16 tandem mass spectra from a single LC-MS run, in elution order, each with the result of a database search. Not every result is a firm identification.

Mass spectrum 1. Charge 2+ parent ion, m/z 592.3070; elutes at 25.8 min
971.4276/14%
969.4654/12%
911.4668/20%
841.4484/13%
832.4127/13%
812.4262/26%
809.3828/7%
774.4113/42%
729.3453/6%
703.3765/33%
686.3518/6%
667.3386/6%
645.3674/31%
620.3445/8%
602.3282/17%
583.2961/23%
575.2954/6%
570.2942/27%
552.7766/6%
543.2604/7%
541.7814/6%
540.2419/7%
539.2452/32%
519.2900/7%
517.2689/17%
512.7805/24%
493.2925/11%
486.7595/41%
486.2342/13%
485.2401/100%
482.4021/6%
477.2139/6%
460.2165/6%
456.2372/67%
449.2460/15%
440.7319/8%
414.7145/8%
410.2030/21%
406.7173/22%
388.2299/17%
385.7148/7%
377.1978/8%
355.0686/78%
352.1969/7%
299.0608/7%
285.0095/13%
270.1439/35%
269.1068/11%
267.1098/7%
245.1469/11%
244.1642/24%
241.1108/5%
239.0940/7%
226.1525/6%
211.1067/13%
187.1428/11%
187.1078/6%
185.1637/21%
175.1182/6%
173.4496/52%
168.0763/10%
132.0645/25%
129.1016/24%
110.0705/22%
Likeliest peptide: unidentified

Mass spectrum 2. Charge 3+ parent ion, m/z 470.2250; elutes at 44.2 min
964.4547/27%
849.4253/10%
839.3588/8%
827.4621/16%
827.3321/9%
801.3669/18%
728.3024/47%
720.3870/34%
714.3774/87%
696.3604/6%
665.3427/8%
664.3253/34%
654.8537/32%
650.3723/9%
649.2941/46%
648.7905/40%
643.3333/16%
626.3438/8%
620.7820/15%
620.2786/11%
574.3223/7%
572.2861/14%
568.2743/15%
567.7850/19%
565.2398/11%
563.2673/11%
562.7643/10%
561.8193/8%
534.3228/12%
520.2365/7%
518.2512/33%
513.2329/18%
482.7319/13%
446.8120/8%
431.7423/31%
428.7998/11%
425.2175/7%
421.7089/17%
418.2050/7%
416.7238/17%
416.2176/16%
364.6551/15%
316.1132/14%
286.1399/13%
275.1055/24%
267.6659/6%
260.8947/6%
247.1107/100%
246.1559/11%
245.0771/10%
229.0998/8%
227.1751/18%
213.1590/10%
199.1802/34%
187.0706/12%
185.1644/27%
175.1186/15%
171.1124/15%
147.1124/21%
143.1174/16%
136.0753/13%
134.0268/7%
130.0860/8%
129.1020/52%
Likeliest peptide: C[+58.0055]IVADEAN[+0.9840]GKTTK
Probability: 0.90
Other candidates: none
Assigned peaks: y1-H2O 129.10; y1-NH3 130.09; a1 134.03; y1 147.11; a2 247.11; y5++ 267.67; b2 275.11; internal VAD 286.14; internal ADE 316.11; y8-H2O++ 416.22; y8++ 425.22; y9++ 482.73; y10++ 518.25; y5 534.32; y11++ 567.79; y7 720.39; y8 849.43; y9 964.45

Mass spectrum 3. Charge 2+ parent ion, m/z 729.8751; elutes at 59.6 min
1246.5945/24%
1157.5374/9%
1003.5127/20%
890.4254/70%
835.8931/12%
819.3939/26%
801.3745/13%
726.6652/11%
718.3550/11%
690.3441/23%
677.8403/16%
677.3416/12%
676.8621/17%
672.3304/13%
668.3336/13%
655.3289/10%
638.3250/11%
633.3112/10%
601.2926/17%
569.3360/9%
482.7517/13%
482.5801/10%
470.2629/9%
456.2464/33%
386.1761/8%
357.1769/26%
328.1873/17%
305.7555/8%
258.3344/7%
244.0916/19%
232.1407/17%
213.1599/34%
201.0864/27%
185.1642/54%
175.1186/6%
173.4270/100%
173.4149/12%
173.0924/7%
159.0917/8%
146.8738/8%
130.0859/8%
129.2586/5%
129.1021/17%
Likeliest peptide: VIN(+0.98)QIAESKGGAAEA
Probability: 0.90
Other candidates: none
Assigned peaks: a2 185.16; y2-H2O 201.09; b2 213.16; internal N(+0.98)Q 244.09; b3 328.19; internal IN(+0.98)Q 357.18; b4 456.25; internal IN(+0.98)QI 470.26; b5 569.34; y8-H2O 672.33; y8 690.34; y9-H2O 801.37; y9 819.39; y10 890.43; y11 1003.51; y13 1246.59

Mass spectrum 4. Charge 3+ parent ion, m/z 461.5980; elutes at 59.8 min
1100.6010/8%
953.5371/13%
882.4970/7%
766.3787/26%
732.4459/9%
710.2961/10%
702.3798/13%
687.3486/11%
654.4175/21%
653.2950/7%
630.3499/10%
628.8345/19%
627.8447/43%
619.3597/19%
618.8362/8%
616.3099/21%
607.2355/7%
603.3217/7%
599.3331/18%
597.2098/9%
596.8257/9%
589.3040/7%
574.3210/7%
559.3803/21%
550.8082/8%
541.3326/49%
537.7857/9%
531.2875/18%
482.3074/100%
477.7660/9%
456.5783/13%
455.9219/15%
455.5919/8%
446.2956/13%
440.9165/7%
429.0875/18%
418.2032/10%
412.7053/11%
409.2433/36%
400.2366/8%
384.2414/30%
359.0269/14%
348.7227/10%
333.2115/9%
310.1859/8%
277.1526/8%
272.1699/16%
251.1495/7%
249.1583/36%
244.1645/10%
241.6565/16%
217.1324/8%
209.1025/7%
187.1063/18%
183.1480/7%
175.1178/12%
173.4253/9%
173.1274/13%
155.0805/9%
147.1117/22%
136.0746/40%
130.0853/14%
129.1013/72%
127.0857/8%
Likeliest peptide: KGPFADAHLLK(+58.01)K
Probability: 0.75
Other candidates: none
Assigned peaks: y1-H2O 129.10; y1-NH3 130.09; y1 147.11; y2 333.21; y5++ 348.72; y6++ 384.24; b8++ 412.71; y3 446.30; precursor-H2O+++ 455.59; precursor-NH3+++ 455.92; y9++ 550.81; y4 559.38; y10++ 599.33; b6 616.31; b11++ 618.84; y11++ 627.84; b7 687.35; y7 882.50; y8 953.54; y9 1100.60

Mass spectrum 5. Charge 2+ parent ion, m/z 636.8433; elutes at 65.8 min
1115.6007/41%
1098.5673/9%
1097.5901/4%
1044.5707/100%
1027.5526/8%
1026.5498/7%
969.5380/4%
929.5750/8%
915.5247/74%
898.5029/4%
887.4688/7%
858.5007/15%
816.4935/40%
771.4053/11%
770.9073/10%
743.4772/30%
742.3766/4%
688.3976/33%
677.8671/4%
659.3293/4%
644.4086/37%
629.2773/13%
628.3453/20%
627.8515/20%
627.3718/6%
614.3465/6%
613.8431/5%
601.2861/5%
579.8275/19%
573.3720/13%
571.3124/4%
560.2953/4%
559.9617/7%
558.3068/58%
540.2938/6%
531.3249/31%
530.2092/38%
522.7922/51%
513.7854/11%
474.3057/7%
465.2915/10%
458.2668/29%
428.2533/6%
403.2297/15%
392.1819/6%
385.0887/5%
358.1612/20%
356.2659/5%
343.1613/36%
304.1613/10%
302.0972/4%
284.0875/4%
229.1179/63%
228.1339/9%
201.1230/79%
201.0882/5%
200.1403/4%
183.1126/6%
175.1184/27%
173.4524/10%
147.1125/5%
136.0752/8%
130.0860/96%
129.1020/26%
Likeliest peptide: (+42.01)-VSEGDVIKVER
Probability: 0.80
Other candidates: none
Assigned peaks: y1 175.12; a2 201.12; b2 229.12; internal EGD-H2O 284.09; internal EGD 302.10; y2 304.16; b3 358.16; y3 403.23; y8++ 458.27; y9-H2O++ 513.79; y9++ 522.79; b5 530.21; y4 531.32; a6 601.29; b6 629.28; y5 644.41; y6 743.48; y7 858.50; y8-NH3 898.50; y8 915.52; y9-H2O 1026.55; y9-H2O isotope 1027.55; y9 1044.57; b10 1098.57

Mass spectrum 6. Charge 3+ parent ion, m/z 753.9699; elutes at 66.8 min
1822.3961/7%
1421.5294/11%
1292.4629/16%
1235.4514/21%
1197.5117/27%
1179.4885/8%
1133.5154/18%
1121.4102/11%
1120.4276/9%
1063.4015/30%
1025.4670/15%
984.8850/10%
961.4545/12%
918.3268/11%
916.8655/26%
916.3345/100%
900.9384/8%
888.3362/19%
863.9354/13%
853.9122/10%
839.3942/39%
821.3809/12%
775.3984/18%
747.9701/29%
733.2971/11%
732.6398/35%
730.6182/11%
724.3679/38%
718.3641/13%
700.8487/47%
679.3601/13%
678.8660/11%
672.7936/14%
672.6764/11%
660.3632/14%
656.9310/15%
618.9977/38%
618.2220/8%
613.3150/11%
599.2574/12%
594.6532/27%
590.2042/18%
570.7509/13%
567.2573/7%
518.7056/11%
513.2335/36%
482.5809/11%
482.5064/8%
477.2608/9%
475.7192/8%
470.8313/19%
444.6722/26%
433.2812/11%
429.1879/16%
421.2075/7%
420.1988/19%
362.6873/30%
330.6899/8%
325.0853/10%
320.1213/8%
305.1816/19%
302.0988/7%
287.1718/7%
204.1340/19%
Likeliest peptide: AGYHC[+58.0055]YYFGDGEDGSM[+15.9949]KTGK
Probability: 0.90
Other candidates: none
Assigned peaks: y2 204.13; y3-H2O 287.17; internal DGE 302.10; y3 305.18; internal C[+58.0055]Y 325.09; y7-CH4SO++ 330.69; y7++ 362.69; y8++ 420.20; b4 429.19; y4 433.28; y9-H2O++ 475.72; y10++ 513.23; y12-CH4SO++ 567.26; y11++ 570.75; b5 590.20; y12++ 599.26; b10++ 618.22; y17+++ 656.93; y13++ 672.79; y7 724.37; precursor-CH4SO+++ 732.64; precursor-H2O+++ 747.97; y8-CH4SO 775.40; y8-H2O 821.38; y8 839.39; a7 888.34; b7 916.33; y10-CH4SO 961.45; y17++ 984.89; y10 1025.47; b8 1063.40; b9 1120.43; y12-CH4SO 1133.52; y12-H2O 1179.49; y12 1197.51; b10 1235.45; b11 1292.46; b12 1421.53

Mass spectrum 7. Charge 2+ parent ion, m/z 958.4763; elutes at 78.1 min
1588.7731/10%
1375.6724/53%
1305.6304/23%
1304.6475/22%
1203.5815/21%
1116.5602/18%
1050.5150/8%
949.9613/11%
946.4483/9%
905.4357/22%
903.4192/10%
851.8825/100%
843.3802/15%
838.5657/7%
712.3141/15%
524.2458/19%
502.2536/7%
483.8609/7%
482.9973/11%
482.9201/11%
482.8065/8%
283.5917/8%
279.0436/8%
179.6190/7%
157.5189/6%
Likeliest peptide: AANAGGVATSGLEQSQN(+0.98)ALR
Probability: 0.75
Other candidates: AANAGGVATSGLEQSQ(+0.98)NALR [0.05]; AANAGGVATSGLEQ(+0.98)SQNALR [0.05]
Assigned peaks (top candidate): b7-NH3 524.25; y8 946.45; precursor-NH3++ 949.96; y10 1116.56; y11 1203.58; y12 1304.65; y13 1375.67; y16 1588.77

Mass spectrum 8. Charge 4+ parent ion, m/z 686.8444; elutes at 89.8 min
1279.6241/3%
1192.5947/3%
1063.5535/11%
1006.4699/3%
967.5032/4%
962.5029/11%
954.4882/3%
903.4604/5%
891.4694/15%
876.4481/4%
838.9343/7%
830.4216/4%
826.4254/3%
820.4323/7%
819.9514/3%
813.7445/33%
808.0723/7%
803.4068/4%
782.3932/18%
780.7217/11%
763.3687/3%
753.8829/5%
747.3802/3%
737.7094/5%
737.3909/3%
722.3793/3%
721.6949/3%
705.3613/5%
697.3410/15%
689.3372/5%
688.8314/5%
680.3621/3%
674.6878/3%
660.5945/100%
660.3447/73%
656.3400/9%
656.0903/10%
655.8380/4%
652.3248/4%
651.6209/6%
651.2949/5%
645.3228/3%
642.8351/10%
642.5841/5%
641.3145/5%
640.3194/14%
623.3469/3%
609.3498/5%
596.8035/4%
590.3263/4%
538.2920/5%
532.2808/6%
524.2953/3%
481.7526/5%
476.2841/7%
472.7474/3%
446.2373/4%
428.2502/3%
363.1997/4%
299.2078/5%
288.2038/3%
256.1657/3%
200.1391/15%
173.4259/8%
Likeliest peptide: unidentified

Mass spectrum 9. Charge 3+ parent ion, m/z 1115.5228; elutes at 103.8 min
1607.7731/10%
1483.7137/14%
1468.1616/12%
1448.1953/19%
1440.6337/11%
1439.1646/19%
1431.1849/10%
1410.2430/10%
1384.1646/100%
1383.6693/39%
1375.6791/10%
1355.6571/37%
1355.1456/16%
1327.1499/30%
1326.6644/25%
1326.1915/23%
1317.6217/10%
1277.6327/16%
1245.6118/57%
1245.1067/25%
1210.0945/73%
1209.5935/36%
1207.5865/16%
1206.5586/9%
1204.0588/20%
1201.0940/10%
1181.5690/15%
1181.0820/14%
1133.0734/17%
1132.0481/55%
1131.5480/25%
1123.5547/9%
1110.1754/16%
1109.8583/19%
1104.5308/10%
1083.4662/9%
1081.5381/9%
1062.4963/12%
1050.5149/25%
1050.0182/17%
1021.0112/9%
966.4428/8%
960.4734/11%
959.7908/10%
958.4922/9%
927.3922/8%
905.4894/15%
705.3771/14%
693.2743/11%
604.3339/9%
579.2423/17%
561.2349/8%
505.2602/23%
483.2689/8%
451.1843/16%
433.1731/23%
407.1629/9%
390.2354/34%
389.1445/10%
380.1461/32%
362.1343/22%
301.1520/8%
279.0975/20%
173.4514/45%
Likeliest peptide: YDTAQGGYAGVYGQGLHTVEAGEDSITVDGK(+58.01)K
Probability: 0.70
Other candidates: none
Assigned peaks: b2 279.10; internal TAQ 301.15; b3-H2O 362.13; b3 380.15; y3 390.24; b4-H2O 433.17; b4 451.18; y4 505.26; b5-H2O 561.23; b5 579.24; y5 604.33; b7 693.27; y6 705.38; y8 905.49; b9 927.39; y20++ 1050.02; y20++ isotope 1050.51; b11 1083.47; precursor-NH3+++ 1109.86; y21++ 1131.55; y21++ isotope 1132.05; y22++ 1181.08; y23-NH3++ 1201.09; y23++ 1209.59; y23++ isotope 1210.09; y24++ 1245.11; y24++ isotope 1245.61; y12 1277.63; y25-H2O++ 1317.62; y25++ 1326.66; y26++ 1355.15; y26++ isotope 1355.66; y27++ 1383.67; y27++ isotope 1384.16; y28-NH3++ 1439.16

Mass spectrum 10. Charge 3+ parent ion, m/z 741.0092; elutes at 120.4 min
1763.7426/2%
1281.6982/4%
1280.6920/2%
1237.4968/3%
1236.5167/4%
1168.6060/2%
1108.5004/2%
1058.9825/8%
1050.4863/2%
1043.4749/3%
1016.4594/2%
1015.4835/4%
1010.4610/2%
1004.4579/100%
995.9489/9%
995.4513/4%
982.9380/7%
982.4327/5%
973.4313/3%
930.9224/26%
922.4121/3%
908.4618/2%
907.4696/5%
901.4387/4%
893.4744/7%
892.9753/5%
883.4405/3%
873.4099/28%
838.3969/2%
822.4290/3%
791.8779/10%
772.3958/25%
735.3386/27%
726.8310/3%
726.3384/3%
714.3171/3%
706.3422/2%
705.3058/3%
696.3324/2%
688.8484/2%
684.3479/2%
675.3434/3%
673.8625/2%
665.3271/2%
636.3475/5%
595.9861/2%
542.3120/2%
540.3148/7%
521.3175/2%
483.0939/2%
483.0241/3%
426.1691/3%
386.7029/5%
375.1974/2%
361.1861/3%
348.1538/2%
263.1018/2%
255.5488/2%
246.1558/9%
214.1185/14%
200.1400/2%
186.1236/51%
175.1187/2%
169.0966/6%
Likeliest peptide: unassigned

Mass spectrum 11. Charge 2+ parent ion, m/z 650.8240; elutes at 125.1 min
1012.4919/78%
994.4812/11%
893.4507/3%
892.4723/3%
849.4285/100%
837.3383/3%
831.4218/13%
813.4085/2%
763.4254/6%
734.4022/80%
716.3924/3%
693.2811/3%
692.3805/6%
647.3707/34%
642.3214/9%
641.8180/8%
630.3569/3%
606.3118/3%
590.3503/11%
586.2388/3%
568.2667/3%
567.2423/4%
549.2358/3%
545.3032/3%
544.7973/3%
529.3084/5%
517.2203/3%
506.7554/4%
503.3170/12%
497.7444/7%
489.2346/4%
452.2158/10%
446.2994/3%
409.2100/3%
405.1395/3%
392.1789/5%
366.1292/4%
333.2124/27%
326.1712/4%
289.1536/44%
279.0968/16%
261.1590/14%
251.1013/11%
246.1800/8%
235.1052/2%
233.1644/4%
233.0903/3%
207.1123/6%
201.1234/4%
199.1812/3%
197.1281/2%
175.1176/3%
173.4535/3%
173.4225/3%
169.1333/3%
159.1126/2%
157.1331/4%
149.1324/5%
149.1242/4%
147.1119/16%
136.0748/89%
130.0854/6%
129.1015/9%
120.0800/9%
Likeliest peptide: (+27.99)-FIYDSGSGLSVK
Probability: 0.60
Other candidates: none
Assigned peaks: immonium F 120.08; y1-H2O 129.10; y1-NH3 130.09; immonium Y 136.07; y1 147.11; internal LS 201.12; y2 246.18; internal YD-CO 251.10; a2 261.16; internal YD 279.10; b2 289.15; y3 333.21; internal YDS 366.13; internal IYD 392.18; y4 446.30; b3 452.22; y10-H2O++ 497.74; y5 503.32; b4-H2O 549.24; b4 567.24; y6 590.35; precursor-H2O++ 641.82; precursor-H2O++ isotope 642.32; y7 647.37; b6-H2O 693.28; y8-H2O 716.39; y8 734.40; y9-H2O 831.42; b8-H2O 837.34; y9 849.43; y10-H2O 994.48; y10 1012.49

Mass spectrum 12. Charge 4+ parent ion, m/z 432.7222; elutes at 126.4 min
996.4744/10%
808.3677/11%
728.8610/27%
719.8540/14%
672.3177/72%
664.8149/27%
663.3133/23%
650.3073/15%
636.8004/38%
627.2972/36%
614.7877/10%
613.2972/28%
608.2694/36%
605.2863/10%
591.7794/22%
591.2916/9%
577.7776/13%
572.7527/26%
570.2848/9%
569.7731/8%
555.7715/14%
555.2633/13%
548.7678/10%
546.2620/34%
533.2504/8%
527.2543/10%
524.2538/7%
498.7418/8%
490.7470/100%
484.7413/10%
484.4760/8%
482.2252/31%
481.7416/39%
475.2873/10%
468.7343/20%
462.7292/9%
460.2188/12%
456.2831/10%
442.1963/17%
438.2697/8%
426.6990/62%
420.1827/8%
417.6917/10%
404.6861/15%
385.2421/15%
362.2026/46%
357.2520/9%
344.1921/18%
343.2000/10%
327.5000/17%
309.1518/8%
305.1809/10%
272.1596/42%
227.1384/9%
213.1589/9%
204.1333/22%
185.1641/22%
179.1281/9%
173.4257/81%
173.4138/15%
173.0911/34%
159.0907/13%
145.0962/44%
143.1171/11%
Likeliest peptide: TAVIAYEPIWAIGTGK plus a calcium ion in place of two protons (+37.947 Da), site not determined
Probability: 0.90
Other candidates: none
Assigned peaks: a2 145.10; immonium W 159.09; b2 173.09; y2 204.13; b3 272.16; y3 305.18; y4-H2O 344.19; y4 362.20; b4 385.24; b5-H2O 438.27; b5 456.28; y5 475.29; y10-H2O++ 546.26; y10++ 555.26; y11++ 636.80; y12-H2O++ 663.31; y12++ 672.32; y13-H2O++ 719.85; y13++ 728.86; b9 996.47

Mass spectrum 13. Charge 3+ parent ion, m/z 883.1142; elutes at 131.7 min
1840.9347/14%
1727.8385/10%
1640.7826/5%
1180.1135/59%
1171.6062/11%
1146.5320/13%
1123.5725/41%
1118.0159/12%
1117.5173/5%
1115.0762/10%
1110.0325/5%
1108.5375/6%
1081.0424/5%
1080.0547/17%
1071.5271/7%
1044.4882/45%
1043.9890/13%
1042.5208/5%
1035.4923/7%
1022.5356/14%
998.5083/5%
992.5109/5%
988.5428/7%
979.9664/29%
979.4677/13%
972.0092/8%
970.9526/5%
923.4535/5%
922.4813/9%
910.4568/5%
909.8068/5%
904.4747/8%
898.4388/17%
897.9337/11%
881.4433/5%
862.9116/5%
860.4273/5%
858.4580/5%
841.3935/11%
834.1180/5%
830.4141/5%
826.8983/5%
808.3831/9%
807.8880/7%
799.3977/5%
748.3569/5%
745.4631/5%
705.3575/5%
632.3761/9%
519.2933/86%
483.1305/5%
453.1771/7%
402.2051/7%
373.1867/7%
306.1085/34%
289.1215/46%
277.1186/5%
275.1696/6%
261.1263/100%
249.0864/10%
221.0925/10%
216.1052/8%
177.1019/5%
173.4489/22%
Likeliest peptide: (+27.99)-M(+15.99)ILSDTVEQREEALNELIPFQK
Probability: 0.80
Other candidates: none
Assigned peaks: a2 261.13; y2 275.17; b2 289.12; internal PFQ 373.19; b3 402.21; y4 519.29; y5 632.38; y6 745.46; b14++ 830.41; y15++ 922.48; y16++ 972.01; y8 988.54; y17++ 1022.54; y18-NH3++ 1071.53; y18++ 1080.05; y19-NH3++ 1115.08; y19++ 1123.57; y20-NH3++ 1171.61; y20++ 1180.11

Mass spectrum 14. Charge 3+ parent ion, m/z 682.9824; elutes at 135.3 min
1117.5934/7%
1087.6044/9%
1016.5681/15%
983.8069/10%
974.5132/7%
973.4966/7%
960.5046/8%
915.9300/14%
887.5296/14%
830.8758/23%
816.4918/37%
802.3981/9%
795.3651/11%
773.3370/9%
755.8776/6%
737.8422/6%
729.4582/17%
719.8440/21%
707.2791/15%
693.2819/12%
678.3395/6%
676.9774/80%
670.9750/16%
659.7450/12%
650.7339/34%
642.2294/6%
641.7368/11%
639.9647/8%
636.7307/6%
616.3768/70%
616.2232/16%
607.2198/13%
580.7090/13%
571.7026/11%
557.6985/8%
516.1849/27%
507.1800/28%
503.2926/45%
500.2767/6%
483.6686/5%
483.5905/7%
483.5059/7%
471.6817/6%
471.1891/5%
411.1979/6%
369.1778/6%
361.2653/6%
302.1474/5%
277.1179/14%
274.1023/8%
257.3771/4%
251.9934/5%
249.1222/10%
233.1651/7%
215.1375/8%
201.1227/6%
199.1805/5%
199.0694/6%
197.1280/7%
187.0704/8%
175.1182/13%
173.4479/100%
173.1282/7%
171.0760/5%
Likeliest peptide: ESGLADFTGDEASILSQIR plus a calcium ion in place of two protons (+37.947 Da), site not determined
Probability: 0.90
Other candidates: none
Assigned peaks: y1 175.12; b2-H2O 199.07; b3 274.10; b4-H2O 369.18; y9-NH3++ 500.28; y4 503.29; y5 616.38; y18+++ 639.96; precursor-H2O+++ 676.98; y6 729.46; y13++ 737.84; y14++ 795.37; y7 816.49; y15++ 830.88; y8 887.53; y17++ 915.93; y9 1016.57

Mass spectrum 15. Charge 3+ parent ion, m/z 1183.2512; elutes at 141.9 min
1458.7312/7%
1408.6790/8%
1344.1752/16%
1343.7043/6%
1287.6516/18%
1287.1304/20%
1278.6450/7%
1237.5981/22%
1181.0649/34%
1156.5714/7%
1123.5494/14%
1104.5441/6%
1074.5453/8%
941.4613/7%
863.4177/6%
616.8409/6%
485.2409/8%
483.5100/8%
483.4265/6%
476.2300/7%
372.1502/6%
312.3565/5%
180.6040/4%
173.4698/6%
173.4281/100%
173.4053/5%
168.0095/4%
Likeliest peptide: AINDAFTEIVIN(+0.98)GESDVQGILDKYHNTIEEAK
Probability: 0.90
Other candidates: none
Assigned peaks: y4 476.23; b5 485.24; y8 941.46; b10 1074.55; y9 1104.54; y20++ 1123.55; y21++ 1181.06; y22++ 1237.60; y23-NH3++ 1278.65; y23++ 1287.13; y24++ 1343.70; y26++ 1458.73

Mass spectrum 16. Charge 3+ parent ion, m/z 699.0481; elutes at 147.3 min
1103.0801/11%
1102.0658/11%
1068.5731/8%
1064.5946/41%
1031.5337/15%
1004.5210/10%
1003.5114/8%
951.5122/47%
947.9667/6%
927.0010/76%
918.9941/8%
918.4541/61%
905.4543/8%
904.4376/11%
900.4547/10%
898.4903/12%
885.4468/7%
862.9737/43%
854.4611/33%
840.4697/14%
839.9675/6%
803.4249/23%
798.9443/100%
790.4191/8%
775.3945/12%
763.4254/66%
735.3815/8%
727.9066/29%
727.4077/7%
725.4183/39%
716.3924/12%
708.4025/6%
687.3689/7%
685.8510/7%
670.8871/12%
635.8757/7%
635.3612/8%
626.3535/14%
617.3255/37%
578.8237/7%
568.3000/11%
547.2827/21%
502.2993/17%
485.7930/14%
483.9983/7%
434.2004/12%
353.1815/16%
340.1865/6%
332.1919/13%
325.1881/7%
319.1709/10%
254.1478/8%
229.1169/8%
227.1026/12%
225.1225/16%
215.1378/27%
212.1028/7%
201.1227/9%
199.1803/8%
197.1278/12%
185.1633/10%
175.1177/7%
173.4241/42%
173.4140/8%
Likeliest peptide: (+27.99)-KIEQVVPEIIDSVDGLNAK
Probability: 0.30
Other candidates: none
Assigned peaks: y2-NH3 201.12; y3 332.19; internal PEI 340.19; y5 502.30; internal PEIID 568.30; y6 617.33; b5 626.35; y7 716.39; b6 725.42; y8 803.42; y9 918.45; b8 951.51; y10 1031.53; b9 1064.59

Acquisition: Peptides were generated by digestion with trypsin. MS used: Orbitrap Fusion.